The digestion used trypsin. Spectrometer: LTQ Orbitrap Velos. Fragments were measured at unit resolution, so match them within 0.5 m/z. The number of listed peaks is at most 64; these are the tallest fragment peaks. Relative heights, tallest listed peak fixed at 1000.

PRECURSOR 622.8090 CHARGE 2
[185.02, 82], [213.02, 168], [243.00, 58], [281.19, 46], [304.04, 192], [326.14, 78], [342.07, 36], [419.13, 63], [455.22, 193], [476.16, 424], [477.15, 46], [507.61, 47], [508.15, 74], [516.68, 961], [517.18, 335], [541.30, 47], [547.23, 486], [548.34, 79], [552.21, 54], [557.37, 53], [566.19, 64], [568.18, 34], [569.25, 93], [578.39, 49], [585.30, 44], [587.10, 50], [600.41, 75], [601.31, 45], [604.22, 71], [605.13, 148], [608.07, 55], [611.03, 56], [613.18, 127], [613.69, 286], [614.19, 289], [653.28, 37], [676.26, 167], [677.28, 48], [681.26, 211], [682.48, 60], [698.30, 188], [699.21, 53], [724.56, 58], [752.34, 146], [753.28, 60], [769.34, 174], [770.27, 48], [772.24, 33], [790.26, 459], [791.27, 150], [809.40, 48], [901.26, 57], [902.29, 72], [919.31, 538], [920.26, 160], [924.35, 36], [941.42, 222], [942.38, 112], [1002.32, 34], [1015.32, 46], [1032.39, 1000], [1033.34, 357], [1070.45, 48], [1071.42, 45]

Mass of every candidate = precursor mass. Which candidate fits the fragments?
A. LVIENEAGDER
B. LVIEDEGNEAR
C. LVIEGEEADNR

A
In terms of matched b and y ions, the counts are 18 for A, 10 for B and 11 for C.

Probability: 0.99
Interpreted peaks: 1032.39 = y9, 516.68 = y9^2, 919.31 = y8, 547.23 = y5, 790.26 = y7, 476.16 = y4, 1033.34 = y9 M+1, 613.69 = p-H2O^2, 941.42 = b9, 681.26 = b6-NH3, 455.22 = b4, 304.04 = y2, 698.30 = b6, 769.34 = b7, 213.02 = b2, 676.26 = y6, 920.26 = y8 M+1, 791.27 = y7 M+1, 752.34 = b7-NH3, 942.38 = b9 M+1, 569.25 = b5, 185.02 = a2, 548.34 = y5 M+1, 326.14 = b3, 902.29 = y8-NH3, 566.19 = y10^2, 419.13 = y3, 753.28 = b7-NH3 M+1, 901.26 = y8-H2O, 552.21 = b5-NH3, 699.21 = b6 M+1, 809.40 = b8-NH3, 1070.45 = b10, 770.27 = b7 M+1, 677.28 = y6 M+1, 541.30 = a5, 477.15 = y4 M+1, 1015.32 = y9-NH3, 924.35 = b9-NH3, 772.24 = y7-H2O